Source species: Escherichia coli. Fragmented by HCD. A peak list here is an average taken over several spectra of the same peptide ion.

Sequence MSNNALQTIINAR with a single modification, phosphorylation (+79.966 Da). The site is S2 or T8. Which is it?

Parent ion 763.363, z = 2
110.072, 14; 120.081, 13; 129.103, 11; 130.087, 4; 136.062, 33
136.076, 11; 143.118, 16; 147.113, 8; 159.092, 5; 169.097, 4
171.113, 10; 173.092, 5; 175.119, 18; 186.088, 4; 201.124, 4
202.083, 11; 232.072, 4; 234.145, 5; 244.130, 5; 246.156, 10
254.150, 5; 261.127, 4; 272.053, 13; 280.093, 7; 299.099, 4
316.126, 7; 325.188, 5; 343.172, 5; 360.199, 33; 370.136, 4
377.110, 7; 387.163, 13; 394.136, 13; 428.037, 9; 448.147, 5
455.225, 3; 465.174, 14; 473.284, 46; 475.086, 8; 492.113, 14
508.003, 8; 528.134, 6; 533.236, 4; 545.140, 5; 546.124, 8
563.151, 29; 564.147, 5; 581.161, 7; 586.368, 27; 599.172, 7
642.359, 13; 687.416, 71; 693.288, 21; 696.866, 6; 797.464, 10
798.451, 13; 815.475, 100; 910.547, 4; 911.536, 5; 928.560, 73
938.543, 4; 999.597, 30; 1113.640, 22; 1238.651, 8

Position of the modification: S2. Written out: MS[+79.9663]NNALQTIINAR. The observation of y6 at 687.416, y7 at 815.475 and y8 at 928.560 is consistent with S2 and inconsistent with T8.

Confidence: confident
Peak annotations: y1 175.119; int NA 186.088; y2 246.156; y3-NH3 343.172; y3 360.199; y4 473.284; y5 586.368; y6 687.416; y7-H2O 797.464; y7-NH3 798.451; y7 815.475; y8-H2O 910.547; y8-NH3 911.536; y8 928.560; y9 999.597; y10 1113.640